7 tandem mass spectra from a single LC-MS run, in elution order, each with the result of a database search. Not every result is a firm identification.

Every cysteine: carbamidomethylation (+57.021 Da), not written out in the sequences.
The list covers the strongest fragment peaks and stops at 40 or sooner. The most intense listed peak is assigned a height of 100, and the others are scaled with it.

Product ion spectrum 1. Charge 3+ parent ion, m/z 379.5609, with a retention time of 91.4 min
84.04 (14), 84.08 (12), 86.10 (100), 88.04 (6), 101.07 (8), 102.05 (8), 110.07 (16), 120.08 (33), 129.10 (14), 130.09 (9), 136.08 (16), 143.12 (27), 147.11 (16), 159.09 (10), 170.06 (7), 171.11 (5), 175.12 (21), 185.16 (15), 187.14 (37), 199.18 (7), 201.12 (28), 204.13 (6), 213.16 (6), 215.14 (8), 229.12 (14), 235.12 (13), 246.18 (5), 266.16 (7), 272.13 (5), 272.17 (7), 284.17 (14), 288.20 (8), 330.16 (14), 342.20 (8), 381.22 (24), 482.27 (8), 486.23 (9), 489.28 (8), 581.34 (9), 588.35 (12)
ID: TLDLLVTPHK
How sure: 99%
Intensity explained: 63%
Fragment matches:
Imm-L/I	86.10
a2+	187.14
VT internal	201.12
y3+	381.22
Imm-H	110.07
y1+	147.11
LV-CO internal	185.16
LD internal	229.12
y1-H2O+	129.10
b3+	330.16
y2+	284.17
PH internal	235.12
Imm-K-NH3	84.08
y1-NH3+	130.09
y5+	581.34
LDL internal	342.20
y4+	482.27
b2+	215.14
y2-H2O+	266.16
Imm-D	88.04
LV internal	213.16

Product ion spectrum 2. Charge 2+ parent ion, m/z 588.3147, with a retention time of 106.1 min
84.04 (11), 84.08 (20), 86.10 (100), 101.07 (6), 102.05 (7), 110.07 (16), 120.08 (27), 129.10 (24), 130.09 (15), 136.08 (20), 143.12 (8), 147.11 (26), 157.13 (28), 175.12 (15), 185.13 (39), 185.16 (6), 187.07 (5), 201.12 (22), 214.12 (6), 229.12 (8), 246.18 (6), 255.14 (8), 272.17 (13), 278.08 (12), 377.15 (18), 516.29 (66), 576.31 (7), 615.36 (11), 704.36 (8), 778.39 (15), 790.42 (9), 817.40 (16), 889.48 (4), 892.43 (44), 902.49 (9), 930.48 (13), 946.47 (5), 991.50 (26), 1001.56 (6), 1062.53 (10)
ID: LAVNRCDTVK
How sure: 99%
Intensity explained: 53%
Fragment matches:
Imm-L/I	86.10
y7+	892.43
b2+	185.13
a2+	157.13
y1+	147.11
y8+	991.50
y1-H2O+	129.10
TV internal	201.12
Imm-K-NH3	84.08
y6+	778.39
y1-NH3+	130.09
y9+	1062.53
y2+	246.18
VN internal	214.12

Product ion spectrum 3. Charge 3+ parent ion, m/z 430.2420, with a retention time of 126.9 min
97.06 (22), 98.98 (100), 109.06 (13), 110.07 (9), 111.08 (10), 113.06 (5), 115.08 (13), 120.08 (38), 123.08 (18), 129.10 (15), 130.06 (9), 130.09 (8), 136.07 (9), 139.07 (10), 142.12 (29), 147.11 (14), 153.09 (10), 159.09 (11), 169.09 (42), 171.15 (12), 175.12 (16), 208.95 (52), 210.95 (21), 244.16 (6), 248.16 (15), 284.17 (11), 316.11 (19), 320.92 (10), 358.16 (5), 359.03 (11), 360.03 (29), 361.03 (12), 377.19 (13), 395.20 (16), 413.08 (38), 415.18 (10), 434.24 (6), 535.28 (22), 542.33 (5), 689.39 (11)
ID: IDEAVLITWTK
How sure: 90%
Intensity explained: 13%
Fragment matches:
y4+	535.28
y1-H2O+	129.10
y2+	248.16
y1+	147.11
Imm-W	159.09
y1-NH3+	130.09
y3+	434.24
b3+	358.16

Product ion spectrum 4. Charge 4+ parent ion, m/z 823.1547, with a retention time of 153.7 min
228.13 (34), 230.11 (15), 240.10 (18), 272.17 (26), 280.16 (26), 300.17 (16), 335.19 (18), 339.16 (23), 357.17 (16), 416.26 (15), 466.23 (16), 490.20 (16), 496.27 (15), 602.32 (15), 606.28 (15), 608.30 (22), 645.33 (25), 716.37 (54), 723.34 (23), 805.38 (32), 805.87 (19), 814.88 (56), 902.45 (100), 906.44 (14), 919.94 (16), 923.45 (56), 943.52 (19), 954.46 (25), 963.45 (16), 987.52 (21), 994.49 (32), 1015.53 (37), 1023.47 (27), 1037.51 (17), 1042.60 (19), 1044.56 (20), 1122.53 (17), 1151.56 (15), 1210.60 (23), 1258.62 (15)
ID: GQEHTIDELKQDSFPISLEQAVTDAAMTSK
How sure: 90%
Intensity explained: 36%
Fragment matches:
b14++	814.88
y9+	923.45
y10+	994.49
b9+	1023.47
b17-H2O++	954.46
y7+	723.34
y6+	608.30
b14-H2O++	805.87
y3+	335.19
y11+	1122.53
b17++	963.45
y4+	466.23
b16++	919.94
b10+	1151.56

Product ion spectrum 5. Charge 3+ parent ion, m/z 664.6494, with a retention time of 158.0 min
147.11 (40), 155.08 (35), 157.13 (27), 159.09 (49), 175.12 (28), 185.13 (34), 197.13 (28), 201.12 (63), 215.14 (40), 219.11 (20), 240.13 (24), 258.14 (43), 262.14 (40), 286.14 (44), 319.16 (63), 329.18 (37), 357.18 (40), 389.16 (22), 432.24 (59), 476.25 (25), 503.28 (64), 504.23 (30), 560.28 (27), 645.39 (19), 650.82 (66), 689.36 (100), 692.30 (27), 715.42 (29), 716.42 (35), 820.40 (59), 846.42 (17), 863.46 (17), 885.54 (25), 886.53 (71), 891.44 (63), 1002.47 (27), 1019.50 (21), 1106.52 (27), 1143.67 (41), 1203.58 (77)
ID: AQFVDVEEREPEAMDVK
How sure: 55%
Other candidates: LSGNQGRNEGRMETSEAR (10%); another sequence or form (35%)
The fragments do not clearly separate these candidates.
Fragment matches, taking the likeliest candidate:
b10+	1203.58
b11++	650.82
y1+	147.11

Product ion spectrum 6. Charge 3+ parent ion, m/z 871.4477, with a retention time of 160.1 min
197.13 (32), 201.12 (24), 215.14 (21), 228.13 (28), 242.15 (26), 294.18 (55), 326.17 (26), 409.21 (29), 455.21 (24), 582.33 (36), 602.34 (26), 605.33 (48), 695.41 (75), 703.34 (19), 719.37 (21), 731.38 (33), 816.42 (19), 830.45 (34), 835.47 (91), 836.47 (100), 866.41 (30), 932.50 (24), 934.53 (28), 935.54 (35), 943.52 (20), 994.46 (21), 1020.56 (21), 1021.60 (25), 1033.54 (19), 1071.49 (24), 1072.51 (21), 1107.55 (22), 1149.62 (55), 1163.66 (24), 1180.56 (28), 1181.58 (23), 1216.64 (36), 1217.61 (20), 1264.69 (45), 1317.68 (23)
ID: IPGSINIPLDEVGEALQM[Oxidation]NPVDFK
How sure: 90%
Intensity explained: 35%
Fragment matches:
b7+	695.41
y2+	294.18
b11+	1149.62
y5+	605.33
b6+	582.33
y7+	866.41
y3+	409.21
PLD internal	326.17
PLDE internal	455.21
y9+	1107.55
y8+	994.46
y6+	719.37
b10+	1020.56

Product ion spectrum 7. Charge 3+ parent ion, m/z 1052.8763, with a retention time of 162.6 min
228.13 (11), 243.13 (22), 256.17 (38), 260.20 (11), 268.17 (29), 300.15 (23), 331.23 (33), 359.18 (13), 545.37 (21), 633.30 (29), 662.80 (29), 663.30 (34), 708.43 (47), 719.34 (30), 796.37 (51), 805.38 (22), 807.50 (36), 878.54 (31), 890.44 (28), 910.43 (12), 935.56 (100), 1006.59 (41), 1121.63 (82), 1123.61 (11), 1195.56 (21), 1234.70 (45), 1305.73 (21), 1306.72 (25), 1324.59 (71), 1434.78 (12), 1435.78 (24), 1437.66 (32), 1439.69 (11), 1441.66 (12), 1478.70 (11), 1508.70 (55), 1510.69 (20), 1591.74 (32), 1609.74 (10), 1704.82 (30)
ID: LADLMEQHQEELATIEALDAGAVYTLALK
How sure: 99%
Intensity explained: 77%
Fragment matches:
y9+	935.56
y11+	1121.63
b11+	1324.59
b13+	1508.70
b14-H2O++	796.37
y6+	708.43
y12+	1234.70
y10+	1006.59
y7+	807.50
b11++ isotope	663.30
y3+	331.23
b14-H2O+	1591.74
b12+	1437.66
y8+	878.54
b15-H2O+	1704.82
b12++	719.34
b11++	662.80
b3+	300.15
EL internal	243.13
b14++	805.38
y5+	545.37
y13+	1305.73
y14+	1434.78
GAV internal	228.13
y2+	260.20
b14+	1609.74

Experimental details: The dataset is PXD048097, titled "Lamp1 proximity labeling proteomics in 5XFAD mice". This sample is of Mus musculus origin. Sample conditions: treatment: proximity labeling with Lamp1 bait. Digestion protease: trypsin. MS/MS on Q Exactive, fragmentation by HCD.